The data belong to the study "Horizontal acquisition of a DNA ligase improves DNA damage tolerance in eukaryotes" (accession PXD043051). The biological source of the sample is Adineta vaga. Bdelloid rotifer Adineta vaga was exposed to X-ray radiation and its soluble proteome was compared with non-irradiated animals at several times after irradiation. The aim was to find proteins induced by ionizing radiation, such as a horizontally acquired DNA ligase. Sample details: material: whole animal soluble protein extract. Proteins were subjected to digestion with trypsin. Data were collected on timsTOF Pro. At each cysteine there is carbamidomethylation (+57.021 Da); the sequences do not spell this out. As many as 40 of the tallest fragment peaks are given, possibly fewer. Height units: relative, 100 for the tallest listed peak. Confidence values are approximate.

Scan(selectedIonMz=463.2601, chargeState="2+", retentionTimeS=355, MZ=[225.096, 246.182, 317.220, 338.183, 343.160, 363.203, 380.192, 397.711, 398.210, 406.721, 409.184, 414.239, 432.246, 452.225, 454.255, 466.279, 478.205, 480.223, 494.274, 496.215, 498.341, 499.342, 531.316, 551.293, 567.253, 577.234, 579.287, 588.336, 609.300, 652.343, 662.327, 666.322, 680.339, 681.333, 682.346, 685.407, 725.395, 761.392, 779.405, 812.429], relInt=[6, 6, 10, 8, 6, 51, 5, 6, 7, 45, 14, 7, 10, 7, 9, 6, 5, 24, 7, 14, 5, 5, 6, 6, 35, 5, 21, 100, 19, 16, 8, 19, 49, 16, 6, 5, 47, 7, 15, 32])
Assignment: ISHGVDAVK, 99%
Formula: C40H68N12O13
Calculated mass: 924.5029 Da
Intensity explained: 73%
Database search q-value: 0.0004
Protein match: Uncharacterized protein (EDS130_LOCUS9832, A0A814W8G8)
Observed mass: 924.506 Da
Order not fixed by the main ion series: none
Explained peaks: y_2+ = 246.182, y_3+ = 317.220, b_3+ = 338.183, internal-GVDA = 343.160, y_7++ = 363.203, y_8-H2O++ = 397.711, y_8-NH3++ = 398.210, y_8++ = 406.721, internal-HGVD = 409.184, y_4-H2O+ = 414.239, y_4+ = 432.246, p-H2O++ = 454.255, a_5+ = 466.279, b_5+ = 494.274, y_5+ = 531.316, y_6+ = 588.336, b_6+ = 609.300, a_7+ = 652.343, b_7-H2O+ = 662.327, b_7+ = 680.339, y_7+ = 725.395, b_8-H2O+ = 761.392, b_8+ = 779.405, y_8+ = 812.429